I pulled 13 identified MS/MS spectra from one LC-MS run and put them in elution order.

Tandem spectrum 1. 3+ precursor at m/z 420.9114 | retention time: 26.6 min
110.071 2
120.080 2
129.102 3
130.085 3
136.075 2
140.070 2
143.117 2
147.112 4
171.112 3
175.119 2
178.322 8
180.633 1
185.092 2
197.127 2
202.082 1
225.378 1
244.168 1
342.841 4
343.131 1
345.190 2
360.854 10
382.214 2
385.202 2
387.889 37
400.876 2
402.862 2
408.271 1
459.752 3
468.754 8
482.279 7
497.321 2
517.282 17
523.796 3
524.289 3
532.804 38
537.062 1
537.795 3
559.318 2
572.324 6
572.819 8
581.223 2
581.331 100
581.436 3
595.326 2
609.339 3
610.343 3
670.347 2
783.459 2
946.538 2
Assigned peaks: 120.080 F immonium, 129.102 y1-H2O, 130.085 y1-NH3, 136.075 Y immonium, 147.112 y1, 197.127 b2, 244.168 y2, 387.889 y9+++, 482.279 y7++, 497.321 y4, 523.796 y8-H2O++, 524.289 y8-NH3++, 532.804 y8++, 572.324 y9-H2O++, 572.819 y9-NH3++, 581.331 y9++, 783.459 y6-NH3, 946.538 y7-NH3
Top candidate: VPTYFRPRPK
Confidence in the match: 99%

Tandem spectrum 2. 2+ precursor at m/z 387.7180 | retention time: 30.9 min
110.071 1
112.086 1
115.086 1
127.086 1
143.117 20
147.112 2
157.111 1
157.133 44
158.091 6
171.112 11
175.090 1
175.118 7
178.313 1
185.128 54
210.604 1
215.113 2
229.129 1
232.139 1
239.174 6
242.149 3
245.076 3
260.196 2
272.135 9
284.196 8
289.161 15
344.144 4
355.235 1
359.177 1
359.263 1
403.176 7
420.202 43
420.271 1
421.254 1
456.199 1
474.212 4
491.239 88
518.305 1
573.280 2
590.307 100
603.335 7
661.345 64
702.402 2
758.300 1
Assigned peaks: 112.086 R-NH3 immonium, 143.117 AV-CO internal, 157.133 a2, 158.091 y1-NH3, 171.112 AV internal, 175.118 y1, 185.128 b2, 210.604 y4++, 215.113 y2-NH3, 232.139 y2, 242.149 AVA internal, 272.135 y3-NH3, 284.196 b3, 289.161 y3, 355.235 b4, 403.176 y4-NH3, 420.202 y4, 474.212 y5-NH3, 491.239 y5, 573.280 y6-NH3, 590.307 y6, 661.345 y7
Top candidate: IAVAMGGR
Confidence in the match: 99%

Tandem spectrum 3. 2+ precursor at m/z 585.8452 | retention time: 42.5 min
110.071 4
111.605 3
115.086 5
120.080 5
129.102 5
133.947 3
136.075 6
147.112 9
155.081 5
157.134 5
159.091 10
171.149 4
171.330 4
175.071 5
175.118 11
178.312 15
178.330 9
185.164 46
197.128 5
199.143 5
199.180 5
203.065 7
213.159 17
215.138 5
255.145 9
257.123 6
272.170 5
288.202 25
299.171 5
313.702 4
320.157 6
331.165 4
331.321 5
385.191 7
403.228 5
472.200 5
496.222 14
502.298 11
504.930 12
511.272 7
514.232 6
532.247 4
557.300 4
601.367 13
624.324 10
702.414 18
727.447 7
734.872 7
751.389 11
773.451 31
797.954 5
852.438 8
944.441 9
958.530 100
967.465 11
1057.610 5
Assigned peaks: 171.149 VV-CO internal, 175.118 y1, 185.164 a2, 199.143 VV internal, 213.159 b2, 257.123 GQA internal, 403.228 y3, 502.298 y4, 601.367 y5, 702.414 y6, 773.451 y7, 958.530 y9, 1057.610 y10
Top candidate: LVGQATVVVER
Confidence in the match: 99%

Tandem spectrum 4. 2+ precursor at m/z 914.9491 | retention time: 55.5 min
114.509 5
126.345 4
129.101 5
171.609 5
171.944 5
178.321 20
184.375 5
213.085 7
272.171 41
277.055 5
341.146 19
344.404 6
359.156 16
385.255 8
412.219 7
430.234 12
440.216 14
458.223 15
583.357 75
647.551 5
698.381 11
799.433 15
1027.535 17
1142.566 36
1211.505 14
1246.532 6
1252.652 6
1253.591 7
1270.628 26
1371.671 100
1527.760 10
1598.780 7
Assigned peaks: 213.085 b2-H2O, 272.171 y2, 341.146 b4-H2O, 359.156 b4, 385.255 y3, 440.216 b5-H2O, 458.223 b5, 583.357 y5, 698.381 y6, 799.433 y7, 1027.535 y9, 1142.566 y10, 1246.532 b12, 1253.591 y11-NH3, 1270.628 y11, 1371.671 y12, 1527.760 y14, 1598.780 y15
Top candidate: ETAGVTQDLDTDPTLPR
Confidence in the match: 99%

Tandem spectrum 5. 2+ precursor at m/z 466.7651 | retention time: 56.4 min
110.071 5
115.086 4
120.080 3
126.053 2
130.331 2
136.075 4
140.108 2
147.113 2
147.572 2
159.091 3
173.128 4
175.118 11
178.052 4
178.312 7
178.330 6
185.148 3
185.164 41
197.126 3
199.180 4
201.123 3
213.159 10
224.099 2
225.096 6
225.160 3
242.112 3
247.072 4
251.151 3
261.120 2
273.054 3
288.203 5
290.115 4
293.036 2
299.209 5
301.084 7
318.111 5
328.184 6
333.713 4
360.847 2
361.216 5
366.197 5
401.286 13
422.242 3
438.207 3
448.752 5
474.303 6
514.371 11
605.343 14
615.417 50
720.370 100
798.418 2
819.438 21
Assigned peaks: 173.128 LS-CO internal, 175.118 y1, 185.164 a2, 201.123 LS internal, 213.159 b2, 247.072 DM internal, 328.184 b3, 361.216 y3, 474.303 y4, 605.343 y5, 720.370 y6, 819.438 y7
Top candidate: IVDMLSVR
Confidence in the match: 99%

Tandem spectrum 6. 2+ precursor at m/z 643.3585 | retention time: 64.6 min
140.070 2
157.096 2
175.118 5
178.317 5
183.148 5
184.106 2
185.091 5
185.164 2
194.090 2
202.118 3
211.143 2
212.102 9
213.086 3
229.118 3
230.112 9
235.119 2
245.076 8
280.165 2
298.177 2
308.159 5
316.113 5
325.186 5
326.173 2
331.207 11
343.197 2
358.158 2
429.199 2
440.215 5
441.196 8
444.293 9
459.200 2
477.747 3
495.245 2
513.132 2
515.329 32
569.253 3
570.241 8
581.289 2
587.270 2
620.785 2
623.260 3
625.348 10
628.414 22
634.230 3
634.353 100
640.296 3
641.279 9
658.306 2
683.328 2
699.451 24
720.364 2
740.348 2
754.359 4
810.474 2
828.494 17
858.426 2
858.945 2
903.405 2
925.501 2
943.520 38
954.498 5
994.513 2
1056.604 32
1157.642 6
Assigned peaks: 157.096 GV internal, 175.118 y1, 202.118 a2, 212.102 b2-H2O, 213.086 b2-NH3, 229.118 ID internal, 230.112 b2, 245.076 DE internal, 316.113 DEA internal, 325.186 b3-H2O, 326.173 b3-NH3, 331.207 y3, 343.197 b3, 358.158 IDE internal, 429.199 IDEA internal, 440.215 b4-H2O, 441.196 b4-NH3, 444.293 y4, 515.329 y5, 569.253 b5-H2O, 570.241 b5-NH3, 587.270 b5, 628.414 y6, 634.353 p-H2O++, 640.296 b6-H2O, 641.279 b6-NH3, 658.306 b6, 699.451 y7, 754.359 b7-NH3, 828.494 y8, 925.501 y9-H2O, 943.520 y9, 994.513 b10-H2O, 1056.604 y10, 1157.642 y11
Top candidate: QTIDEAIALGVR
Confidence in the match: 99%

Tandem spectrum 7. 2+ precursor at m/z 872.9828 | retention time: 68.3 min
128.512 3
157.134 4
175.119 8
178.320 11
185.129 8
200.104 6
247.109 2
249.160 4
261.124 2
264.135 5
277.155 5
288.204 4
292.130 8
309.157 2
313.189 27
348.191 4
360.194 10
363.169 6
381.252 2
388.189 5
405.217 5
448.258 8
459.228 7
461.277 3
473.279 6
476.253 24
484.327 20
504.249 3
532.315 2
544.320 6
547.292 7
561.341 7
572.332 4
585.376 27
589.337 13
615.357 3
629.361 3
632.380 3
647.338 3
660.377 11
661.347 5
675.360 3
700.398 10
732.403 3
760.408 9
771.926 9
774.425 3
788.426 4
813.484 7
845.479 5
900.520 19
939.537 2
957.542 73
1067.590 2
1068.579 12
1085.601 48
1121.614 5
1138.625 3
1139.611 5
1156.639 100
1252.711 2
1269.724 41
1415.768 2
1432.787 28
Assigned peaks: 157.134 a2, 175.119 y1, 185.129 b2, 200.104 AQ internal, 249.160 YL-CO internal, 264.135 QY-CO internal, 277.155 YL internal, 288.204 y2, 292.130 QY internal, 313.189 b3, 348.191 YLA internal, 363.169 AQY internal, 405.217 QYL internal, 448.258 a4, 459.228 b4-NH3, 476.253 b4, 484.327 y4, 561.341 a5, 585.376 y5, 589.337 b5, 632.380 a6, 660.377 b6, 700.398 y6, 771.926 y14-H2O++, 813.484 y7, 900.520 y8, 939.537 y9-H2O, 957.542 y9, 1067.590 y10-H2O, 1068.579 y10-NH3, 1085.601 y10, 1138.625 y11-H2O, 1139.611 y11-NH3, 1156.639 y11, 1269.724 y12, 1415.768 y13-NH3, 1432.787 y13
Top candidate: LAQYLAQGSLDTPVLR
Confidence in the match: 99%

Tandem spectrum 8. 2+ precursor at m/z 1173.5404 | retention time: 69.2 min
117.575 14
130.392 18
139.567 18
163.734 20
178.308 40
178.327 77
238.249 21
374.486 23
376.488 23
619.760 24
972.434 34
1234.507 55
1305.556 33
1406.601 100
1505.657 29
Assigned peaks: 972.434 y17++, 1234.507 y11, 1305.556 y12, 1406.601 y13, 1505.657 y14
Top candidate: LTTSPC(+125.05)LVTAGTYGYSGNMER
Confidence in the match: 90%

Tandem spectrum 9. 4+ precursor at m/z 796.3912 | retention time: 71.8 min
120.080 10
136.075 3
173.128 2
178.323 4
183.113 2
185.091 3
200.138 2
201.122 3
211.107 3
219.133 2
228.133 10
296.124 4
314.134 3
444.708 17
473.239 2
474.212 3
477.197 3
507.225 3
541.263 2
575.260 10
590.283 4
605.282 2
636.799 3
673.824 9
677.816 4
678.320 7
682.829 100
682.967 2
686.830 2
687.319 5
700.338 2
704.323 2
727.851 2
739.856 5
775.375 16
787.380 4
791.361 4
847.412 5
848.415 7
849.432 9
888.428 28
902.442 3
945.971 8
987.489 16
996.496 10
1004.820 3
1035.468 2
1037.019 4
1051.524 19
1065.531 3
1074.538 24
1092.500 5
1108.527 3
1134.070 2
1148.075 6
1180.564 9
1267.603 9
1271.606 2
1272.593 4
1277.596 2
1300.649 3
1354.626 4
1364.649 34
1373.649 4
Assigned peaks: 120.080 F immonium, 200.138 y2-H2O, 201.122 y2-NH3, 444.708 y7++, 605.282 y5, 791.361 y6, 945.971 b18++, 987.489 b19-H2O++, 996.496 b19++, 1004.820 y27+++, 1035.468 y8, 1037.019 b20-H2O++, 1065.531 b21-H2O++, 1074.538 b21++, 1092.500 y9, 1148.075 b22++, 1300.649 b12
Top candidate: AVVEAIHEPPQEPHADGITVGFPWEEEAK
Confidence in the match: 90%

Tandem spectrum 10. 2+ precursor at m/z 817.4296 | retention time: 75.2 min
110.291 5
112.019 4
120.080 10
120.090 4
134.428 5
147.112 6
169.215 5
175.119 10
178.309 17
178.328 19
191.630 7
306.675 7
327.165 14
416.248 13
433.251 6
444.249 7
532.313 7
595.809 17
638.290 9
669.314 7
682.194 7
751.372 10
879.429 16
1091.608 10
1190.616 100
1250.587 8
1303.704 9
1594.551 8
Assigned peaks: 120.080 F immonium, 175.119 y1, 416.248 a5, 444.249 b5, 595.809 y10++, 638.290 y5, 751.372 y6, 879.429 y7, 1190.616 y10, 1303.704 y11
Top candidate: VSGSLPTLQLNFSDR
Confidence in the match: 90%

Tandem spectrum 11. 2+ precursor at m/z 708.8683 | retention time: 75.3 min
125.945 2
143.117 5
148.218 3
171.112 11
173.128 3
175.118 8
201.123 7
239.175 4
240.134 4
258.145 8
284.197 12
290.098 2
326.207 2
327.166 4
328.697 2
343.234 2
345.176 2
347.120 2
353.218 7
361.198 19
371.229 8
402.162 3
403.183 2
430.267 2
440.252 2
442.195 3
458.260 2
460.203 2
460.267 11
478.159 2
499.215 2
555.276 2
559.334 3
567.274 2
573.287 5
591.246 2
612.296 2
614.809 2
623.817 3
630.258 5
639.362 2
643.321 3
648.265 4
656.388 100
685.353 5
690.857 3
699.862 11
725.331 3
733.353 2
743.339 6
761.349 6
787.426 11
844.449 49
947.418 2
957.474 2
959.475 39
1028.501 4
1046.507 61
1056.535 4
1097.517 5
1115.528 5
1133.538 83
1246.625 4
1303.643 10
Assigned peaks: 143.117 a2, 171.112 b2, 173.128 LS-CO internal, 175.118 y1, 201.123 LS internal, 240.134 GLS-H2O internal, 258.145 GLS internal, 284.197 b3, 290.098 SSD internal, 343.234 a4, 345.176 GLSS internal, 347.120 SSDG internal, 353.218 b4-H2O, 361.198 y2, 371.229 b4, 403.183 LSSD internal, 430.267 a5, 440.252 b5-H2O, 458.260 b5, 460.267 y3, 555.276 b6-H2O, 559.334 y4, 567.274 y10++, 573.287 b6, 612.296 b7-H2O, 614.809 y11-H2O++, 623.817 y11++, 639.362 y5-NH3, 643.321 y12-H2O++, 656.388 y5, 699.862 p-H2O++, 733.353 a8, 743.339 b8-H2O, 761.349 b8, 787.426 y6, 844.449 y7, 957.474 b10, 959.475 y8, 1028.501 y9-H2O, 1046.507 y9, 1056.535 b11, 1115.528 y10-H2O, 1133.538 y10, 1246.625 y11, 1303.643 y12
Top candidate: LGLSSDGMPVVWR
Confidence in the match: 99%

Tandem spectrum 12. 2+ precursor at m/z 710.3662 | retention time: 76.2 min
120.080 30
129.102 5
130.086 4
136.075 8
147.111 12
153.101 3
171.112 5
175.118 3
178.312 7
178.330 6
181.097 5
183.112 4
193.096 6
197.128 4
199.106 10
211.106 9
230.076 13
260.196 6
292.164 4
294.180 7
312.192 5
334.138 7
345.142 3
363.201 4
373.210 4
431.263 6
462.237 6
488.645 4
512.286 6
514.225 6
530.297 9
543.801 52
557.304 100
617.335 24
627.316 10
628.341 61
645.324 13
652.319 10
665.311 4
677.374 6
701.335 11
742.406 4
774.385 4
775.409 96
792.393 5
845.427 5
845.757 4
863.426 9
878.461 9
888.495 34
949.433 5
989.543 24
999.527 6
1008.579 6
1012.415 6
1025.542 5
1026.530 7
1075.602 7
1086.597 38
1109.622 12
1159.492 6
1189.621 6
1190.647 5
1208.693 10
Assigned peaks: 120.080 F immonium, 171.112 PT-CO internal, 175.118 y1, 181.097 PT-H2O internal, 199.106 PT internal, 294.180 PTL-H2O internal, 312.192 PTL internal, 334.138 b3, 363.201 y3, 514.225 b5-H2O, 530.297 PTLFA internal, 543.801 y10++, 557.304 y5, 617.335 y11++, 627.316 b6-H2O, 628.341 y6, 645.324 b6, 774.385 b7-H2O, 775.409 y7, 792.393 b7, 845.427 b8-H2O, 863.426 b8, 888.495 y8, 989.543 y9, 1086.597 y10
Top candidate: ADFPTLFAPPSTR
Confidence in the match: 99%

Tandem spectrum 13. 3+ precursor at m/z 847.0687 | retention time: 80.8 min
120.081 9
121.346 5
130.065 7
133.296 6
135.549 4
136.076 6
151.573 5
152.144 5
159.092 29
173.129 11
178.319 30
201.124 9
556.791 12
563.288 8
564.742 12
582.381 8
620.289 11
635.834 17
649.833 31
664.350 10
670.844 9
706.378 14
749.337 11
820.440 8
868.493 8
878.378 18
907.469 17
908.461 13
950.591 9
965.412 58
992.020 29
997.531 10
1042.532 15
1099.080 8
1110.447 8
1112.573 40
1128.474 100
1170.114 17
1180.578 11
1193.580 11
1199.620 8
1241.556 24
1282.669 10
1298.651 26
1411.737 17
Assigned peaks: 136.076 Y immonium, 159.092 W immonium, 556.791 b10++, 564.742 y10++, 582.381 b5, 620.289 y6, 649.833 b11++, 706.378 b12++, 749.337 y7, 868.493 b8, 878.378 y8, 965.412 y9, 1110.447 y10-H2O, 1112.573 b10, 1128.474 y10, 1241.556 y11, 1298.651 b11, 1411.737 b12
Top candidate: LRQLASQAEDWLYSEEGEDATK
Confidence in the match: 90%

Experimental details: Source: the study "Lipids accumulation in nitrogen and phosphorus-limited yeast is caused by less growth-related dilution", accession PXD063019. Organisms in this study: Yarrowia lipolytica and Rhodotorula toruloides. Sample conditions: strain: IFO0880; material: cells; method: label-free data-dependent acquisition, Orbitrap Fusion Lumos. The digestion used trypsin. The fragmentation method was HCD.